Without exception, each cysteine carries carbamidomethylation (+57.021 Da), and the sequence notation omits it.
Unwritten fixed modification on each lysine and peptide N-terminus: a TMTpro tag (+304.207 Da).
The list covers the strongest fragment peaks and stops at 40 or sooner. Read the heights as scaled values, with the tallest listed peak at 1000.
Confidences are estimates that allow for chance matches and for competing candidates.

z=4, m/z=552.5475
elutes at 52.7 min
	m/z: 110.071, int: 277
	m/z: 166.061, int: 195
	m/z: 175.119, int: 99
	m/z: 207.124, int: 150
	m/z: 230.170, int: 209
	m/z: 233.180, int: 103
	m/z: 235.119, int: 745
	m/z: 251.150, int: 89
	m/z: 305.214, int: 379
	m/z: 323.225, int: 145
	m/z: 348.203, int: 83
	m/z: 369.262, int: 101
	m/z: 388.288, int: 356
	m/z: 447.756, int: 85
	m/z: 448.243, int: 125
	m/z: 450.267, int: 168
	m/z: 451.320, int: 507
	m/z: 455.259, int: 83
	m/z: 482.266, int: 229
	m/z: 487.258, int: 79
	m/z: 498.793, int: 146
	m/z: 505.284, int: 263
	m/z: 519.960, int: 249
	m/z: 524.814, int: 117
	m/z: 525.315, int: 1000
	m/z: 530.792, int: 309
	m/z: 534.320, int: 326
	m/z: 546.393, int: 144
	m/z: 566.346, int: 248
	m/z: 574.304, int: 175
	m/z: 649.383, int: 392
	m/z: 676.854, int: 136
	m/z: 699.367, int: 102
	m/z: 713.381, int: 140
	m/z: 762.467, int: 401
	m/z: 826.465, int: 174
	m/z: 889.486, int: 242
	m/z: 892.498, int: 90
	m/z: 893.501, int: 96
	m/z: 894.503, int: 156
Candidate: KQS[Phospho]DPHLM[Oxidation]DK (confident)
PTMs: phosphorylation on S3 and oxidation on M8; Elemental formula: C74[13C]21H159N18[15N]6O30PS; Theoretical neutral mass: 2206.1639 Da; Share of listed intensity explained: 52%; Backbone bonds with an ion: 7 of 9; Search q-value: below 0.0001; Organism: Homo sapiens; Precursor neutral mass: 2206.161 Da; Residues the ladder does not order: Q2-D4
Fragment annotation:
	m/z: 110.071, int: 277, annotation: immonium H
	m/z: 166.061, int: 195, annotation: n/a
	m/z: 175.119, int: 99, annotation: n/a
	m/z: 207.124, int: 150, annotation: n/a
	m/z: 230.170, int: 209, annotation: n/a
	m/z: 233.180, int: 103, annotation: n/a
	m/z: 235.119, int: 745, annotation: n/a
	m/z: 251.150, int: 89, annotation: n/a
	m/z: 305.214, int: 379, annotation: intact tag
	m/z: 323.225, int: 145, annotation: n/a
	m/z: 348.203, int: 83, annotation: int PHL
	m/z: 369.262, int: 101, annotation: b1 2+
	m/z: 388.288, int: 356, annotation: n/a
	m/z: 447.756, int: 85, annotation: n/a
	m/z: 448.243, int: 125, annotation: n/a
	m/z: 450.267, int: 168, annotation: y5-CH4SO 2+
	m/z: 451.320, int: 507, annotation: y1
	m/z: 455.259, int: 83, annotation: n/a
	m/z: 482.266, int: 229, annotation: y5 2+
	m/z: 487.258, int: 79, annotation: n/a
	m/z: 498.793, int: 146, annotation: y6-CH4SO 2+
	m/z: 505.284, int: 263, annotation: n/a
	m/z: 519.960, int: 249, annotation: n/a
	m/z: 524.814, int: 117, annotation: n/a
	m/z: 525.315, int: 1000, annotation: b4-H3PO4 2+
	m/z: 530.792, int: 309, annotation: y6 2+
	m/z: 534.320, int: 326, annotation: n/a
	m/z: 546.393, int: 144, annotation: n/a
	m/z: 566.346, int: 248, annotation: y2
	m/z: 574.304, int: 175, annotation: b4 2+
	m/z: 649.383, int: 392, annotation: y3-CH4SO
	m/z: 676.854, int: 136, annotation: n/a
	m/z: 699.367, int: 102, annotation: n/a
	m/z: 713.381, int: 140, annotation: y3
	m/z: 762.467, int: 401, annotation: y4-CH4SO
	m/z: 826.465, int: 174, annotation: y4
	m/z: 889.486, int: 242, annotation: n/a
	m/z: 892.498, int: 90, annotation: n/a
	m/z: 893.501, int: 96, annotation: n/a
	m/z: 894.503, int: 156, annotation: n/a

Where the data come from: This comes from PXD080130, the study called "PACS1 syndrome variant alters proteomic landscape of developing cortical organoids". Taxon: Homo sapiens. Organoids were sonicated and digested with trypsin on S-Traps, then labelled in five TMTpro 16-plexes with a pooled reference channel. Peptides were split for high-pH reverse-phase fractionation (8 fractions) and Fe-NTA phosphopeptide enrichment (5 fractions), then analysed on an Orbitrap Fusion Lumos. Experimental condition: material: cortical organoids. Proteins were proteolysed with trypsin. Precursors were fragmented using HCD; instrument: Orbitrap Fusion Lumos.